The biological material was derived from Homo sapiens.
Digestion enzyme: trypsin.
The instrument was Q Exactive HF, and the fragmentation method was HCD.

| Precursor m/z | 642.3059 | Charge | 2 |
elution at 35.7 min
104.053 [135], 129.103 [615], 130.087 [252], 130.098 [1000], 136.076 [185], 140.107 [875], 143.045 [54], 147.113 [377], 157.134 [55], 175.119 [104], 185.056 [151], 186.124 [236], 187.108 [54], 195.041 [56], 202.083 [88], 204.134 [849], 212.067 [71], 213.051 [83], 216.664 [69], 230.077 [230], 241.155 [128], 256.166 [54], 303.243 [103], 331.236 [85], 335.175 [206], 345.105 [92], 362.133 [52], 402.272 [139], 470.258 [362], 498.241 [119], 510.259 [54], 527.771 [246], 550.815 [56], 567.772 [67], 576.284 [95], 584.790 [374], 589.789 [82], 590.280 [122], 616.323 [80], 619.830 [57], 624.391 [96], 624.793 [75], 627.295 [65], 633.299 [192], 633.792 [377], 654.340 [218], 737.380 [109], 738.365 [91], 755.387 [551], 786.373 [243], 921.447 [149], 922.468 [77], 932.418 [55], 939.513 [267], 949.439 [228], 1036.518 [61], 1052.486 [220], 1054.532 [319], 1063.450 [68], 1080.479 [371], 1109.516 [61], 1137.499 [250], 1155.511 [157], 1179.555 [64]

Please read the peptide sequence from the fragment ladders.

The precursor ion at m/z 642.3059 carries charge 2+, so its neutral mass is 1282.597 Da.

Here is the y series, read from the C-terminus and starting from water plus a proton (19.018):
y1 147.113: +128.095 = K
y2 204.134: +57.021 = G
y3 335.175: +131.041 = M
y4 498.241: +163.066 = Y
y5 654.340: +156.099 = R
y6 755.387: +101.047 = T
y? 939.513: +184.126 = a gap that may be A + L/I (this step gives no order)
y? 1054.532: +115.019 = D
From the last y ion to the intact peptide (MH+): 229.07 = a gap that may be D + N (this step gives no order)

We read the b series from the N-terminus, starting from a proton (1.007):
b2 230.077: +229.070 = a gap that may be D + N (this step gives no order)
b3 345.105: +115.028 = D
b? 786.373: +441.268 = an unresolved gap
b? 949.439: +163.066 = Y
b? 1080.479: +131.040 = M
b? 1137.499: +57.020 = G
From the final b ion to the full peptide (MH+, water subtracted): 128.09 = K

Together the steps give <229.070>D<184.126>TRYMGK, with each open stretch written as its mass.

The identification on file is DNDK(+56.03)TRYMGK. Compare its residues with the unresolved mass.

The gap of 229.070 is DN, calculated 229.070.
The gap of 184.126 is K(+56.03), calculated 184.121.
Total: 1282.598 Da calculated, 1282.597 Da from the precursor.

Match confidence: very likely, 90%
Matched peaks:
204.134 → y2
129.103 → y1-H2O
755.387 → y6
147.113 → y1
633.792 → p-NH3++
584.790 → y9++
1080.479 → b8
470.258 → y7++
1054.532 → y8
939.513 → y7
130.087 → y1-NH3
1137.499 → b9
527.771 → y8++
786.373 → b6
186.124 → y2-H2O
230.077 → b2
949.439 → b7
1052.486 → a8
654.340 → y5
335.175 → y3
633.299 → p-H2O++
136.076 → immonium Y
921.447 → a7
104.053 → immonium M
498.241 → y4
737.380 → y6-H2O
576.284 → y9-NH3++
345.105 → b3
738.365 → y6-NH3
202.083 → a2
213.051 → b2-NH3
212.067 → b2-H2O
1063.450 → b8-NH3
1036.518 → y8-H2O
932.418 → b7-NH3
187.108 → y2-NH3